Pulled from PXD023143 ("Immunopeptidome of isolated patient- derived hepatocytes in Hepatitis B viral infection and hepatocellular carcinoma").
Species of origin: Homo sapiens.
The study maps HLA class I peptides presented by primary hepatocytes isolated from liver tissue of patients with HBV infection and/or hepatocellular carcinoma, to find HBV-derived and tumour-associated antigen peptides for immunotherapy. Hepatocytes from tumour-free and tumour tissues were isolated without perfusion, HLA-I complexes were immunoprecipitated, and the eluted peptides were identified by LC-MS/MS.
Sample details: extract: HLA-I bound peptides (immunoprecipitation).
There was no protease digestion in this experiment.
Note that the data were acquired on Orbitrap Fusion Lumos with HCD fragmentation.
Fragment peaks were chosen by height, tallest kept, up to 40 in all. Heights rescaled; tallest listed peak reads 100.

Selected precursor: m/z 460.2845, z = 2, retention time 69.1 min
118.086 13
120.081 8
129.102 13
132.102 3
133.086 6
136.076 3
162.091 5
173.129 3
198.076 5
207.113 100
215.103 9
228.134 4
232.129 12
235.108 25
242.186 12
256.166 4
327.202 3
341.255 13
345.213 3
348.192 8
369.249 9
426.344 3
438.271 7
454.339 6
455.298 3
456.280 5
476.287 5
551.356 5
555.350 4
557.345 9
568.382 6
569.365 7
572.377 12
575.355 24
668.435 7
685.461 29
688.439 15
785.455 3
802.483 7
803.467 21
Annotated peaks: y(1) at 118.09, y(2) at 232.13, y(3) at 345.21, y(5) at 572.38, y(6) at 685.46, b(2) at 235.11, b(3) at 348.19, b(4) at 476.29, b(5) at 575.36, b(6) at 688.44, b(7) at 802.48, y(2)-NH3 at 215.10, y(3)-H2O at 327.20, y(5)-NH3 at 555.35, y(6)-NH3 at 668.44, b(5)-H2O at 557.35, b(7)-NH3 at 785.46, a(2) at 207.11, int. IN at 228.13, int. IK at 242.19, int. IKV at 341.26, int. IKVI at 454.34, int. KVIN at 455.30, imm. F at 120.08
Proposed peptides:
- SFIKVINV (prob. 0.99)
Mods: none | Molecular formula: C44H74N10O11 | Precursor error: +0.6 ppm | Share of listed intensity explained: 76% | Bond coverage: 6 of 7 | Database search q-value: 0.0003 | Source protein: 6-phosphofructo-2-kinase/fructose-2,6-bisphosphatase 2 (PFKFB2, O60825) | Protein positions: 214-221 | Species: Homo sapiens | Observed mass: 918.554 Da | Residues the ladder does not order: S1-F2